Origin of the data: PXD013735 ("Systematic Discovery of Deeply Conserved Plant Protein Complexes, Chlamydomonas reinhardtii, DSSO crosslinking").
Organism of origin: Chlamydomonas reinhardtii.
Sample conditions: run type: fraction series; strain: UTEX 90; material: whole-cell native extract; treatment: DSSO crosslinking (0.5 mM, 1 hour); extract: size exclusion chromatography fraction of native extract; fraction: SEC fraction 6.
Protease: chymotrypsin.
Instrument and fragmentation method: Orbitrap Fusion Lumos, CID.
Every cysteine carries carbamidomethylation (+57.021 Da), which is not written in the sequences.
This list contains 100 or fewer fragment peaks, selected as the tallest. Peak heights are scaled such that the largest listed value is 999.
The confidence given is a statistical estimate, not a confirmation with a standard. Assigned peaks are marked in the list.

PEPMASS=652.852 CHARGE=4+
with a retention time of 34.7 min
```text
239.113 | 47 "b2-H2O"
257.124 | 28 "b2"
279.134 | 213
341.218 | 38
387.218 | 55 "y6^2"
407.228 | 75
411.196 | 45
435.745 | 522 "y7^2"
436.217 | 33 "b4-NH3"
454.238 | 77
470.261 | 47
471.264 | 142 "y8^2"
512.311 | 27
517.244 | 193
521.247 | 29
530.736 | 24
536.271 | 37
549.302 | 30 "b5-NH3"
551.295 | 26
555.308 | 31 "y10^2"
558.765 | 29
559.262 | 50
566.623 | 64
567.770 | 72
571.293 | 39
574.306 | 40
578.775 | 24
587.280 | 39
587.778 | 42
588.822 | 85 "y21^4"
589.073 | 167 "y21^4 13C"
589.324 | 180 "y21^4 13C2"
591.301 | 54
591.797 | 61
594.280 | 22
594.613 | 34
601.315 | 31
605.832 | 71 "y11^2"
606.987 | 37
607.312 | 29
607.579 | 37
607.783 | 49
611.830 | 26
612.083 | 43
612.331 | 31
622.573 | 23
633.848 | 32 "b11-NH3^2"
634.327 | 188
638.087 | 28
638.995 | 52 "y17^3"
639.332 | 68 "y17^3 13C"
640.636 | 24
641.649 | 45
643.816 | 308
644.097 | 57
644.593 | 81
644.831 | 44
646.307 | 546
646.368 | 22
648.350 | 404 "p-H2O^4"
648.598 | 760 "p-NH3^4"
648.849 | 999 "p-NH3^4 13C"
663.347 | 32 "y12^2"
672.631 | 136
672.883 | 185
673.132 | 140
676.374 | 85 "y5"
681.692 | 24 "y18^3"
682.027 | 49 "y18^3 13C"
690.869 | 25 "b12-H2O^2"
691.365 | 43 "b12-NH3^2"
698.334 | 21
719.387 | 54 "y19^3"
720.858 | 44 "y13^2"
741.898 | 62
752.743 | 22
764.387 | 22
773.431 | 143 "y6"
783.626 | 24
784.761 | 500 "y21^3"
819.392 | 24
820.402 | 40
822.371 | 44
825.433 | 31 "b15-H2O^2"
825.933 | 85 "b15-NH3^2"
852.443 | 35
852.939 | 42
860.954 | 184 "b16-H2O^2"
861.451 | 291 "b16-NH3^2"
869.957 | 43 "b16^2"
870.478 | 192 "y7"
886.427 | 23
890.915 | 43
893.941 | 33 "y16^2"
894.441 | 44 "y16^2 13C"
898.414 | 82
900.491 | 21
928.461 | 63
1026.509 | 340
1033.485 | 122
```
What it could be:
- QQPVLKKAFQDDTPAAPPPKREF (0.99)
Molecular formula: C119H186N32O34; Calculated mass: 2607.3809 Da; Matched intensity: 55%; Protein: Cytochrome b6-f complex subunit petO, chloroplastic (PETO, Q9LLC6); Residues: 56-78; Organism: Chlamydomonas reinhardtii